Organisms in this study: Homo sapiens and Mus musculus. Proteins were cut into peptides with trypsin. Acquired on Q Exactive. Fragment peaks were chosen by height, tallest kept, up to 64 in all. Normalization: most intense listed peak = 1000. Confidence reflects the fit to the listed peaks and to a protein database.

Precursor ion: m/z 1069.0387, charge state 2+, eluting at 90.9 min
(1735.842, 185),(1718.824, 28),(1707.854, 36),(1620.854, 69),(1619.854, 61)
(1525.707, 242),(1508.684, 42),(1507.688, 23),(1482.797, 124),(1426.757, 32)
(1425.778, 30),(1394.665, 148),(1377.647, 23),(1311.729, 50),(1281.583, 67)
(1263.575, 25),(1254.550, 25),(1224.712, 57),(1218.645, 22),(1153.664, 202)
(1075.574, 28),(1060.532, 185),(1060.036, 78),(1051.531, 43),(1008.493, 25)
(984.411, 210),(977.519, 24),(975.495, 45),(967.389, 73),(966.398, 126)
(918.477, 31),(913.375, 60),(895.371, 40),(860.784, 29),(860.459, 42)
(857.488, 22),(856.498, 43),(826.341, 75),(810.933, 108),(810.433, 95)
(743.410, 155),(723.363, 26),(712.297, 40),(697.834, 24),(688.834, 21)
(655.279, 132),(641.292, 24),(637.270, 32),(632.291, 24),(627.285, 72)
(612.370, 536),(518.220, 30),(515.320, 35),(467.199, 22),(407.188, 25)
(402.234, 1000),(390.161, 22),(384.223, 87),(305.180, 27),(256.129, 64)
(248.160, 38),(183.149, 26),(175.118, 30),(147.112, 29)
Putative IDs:
- TSNSQHGNSAPSLLMPLPGTK: 0.99
Error: -0.2 ppm | Share of listed intensity explained: 91% | Bond coverage: 15 of 20 | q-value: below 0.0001 | Protein match: Synergin gamma (SYNRG, Q9UMZ2) | Taxon: Homo sapiens | Order not fixed by the main ion series: T1-S4, P11-L13
Peaks accounted for: 147.112 (y1 +K) | 248.160 (y2 +T) | 305.180 (y3 +G) | 402.234 (y4 +P) | 515.320 (y5 +L) | 612.370 (y6 +P) | 743.410 (y7 +M) | 856.498 (y8 +L) | 1153.664 (y11 +PSL) | 1224.712 (y12 +A) | 1311.729 (y13 +S) | 1425.778 (y14 +N) | 1482.797 (y15 +G) | 1619.854 (y16 +H) | 810.433 (y16^2) | 390.161 (b4) | 518.220 (b5 +Q) | 655.279 (b6 +H) | 712.297 (b7 +G) | 826.341 (b8 +N) | 913.375 (b9 +S) | 984.411 (b10 +A) | 1281.583 (b13 +PSL) | 641.292 (b13^2) | 1394.665 (b14 +L) | 697.834 (b14^2) | 1525.707 (b15 +M) | 1735.842 (b17 +PL) | 384.223 (y4-H2O) | 637.270 (b6-H2O) | 895.371 (b9-H2O) | 966.398 (b10-H2O) | 967.389 (b10-NH3) | 1263.575 (b13-H2O) | 632.291 (b13-H2O^2) | 1377.647 (b14-NH3) | 688.834 (b14-H2O^2) | 1507.688 (b15-H2O) | 1508.684 (b15-NH3) | 1718.824 (b17-NH3) | 627.285 (a6) | 1707.854 (a17) | 1060.036 (parent-H2O^2) | 1060.532 (parent-NH3^2) | 256.129 (int(SAP)) | 467.199 (int(NSQH)) | 810.933 (y16^2 iso1) | 1620.854 (y16 iso1)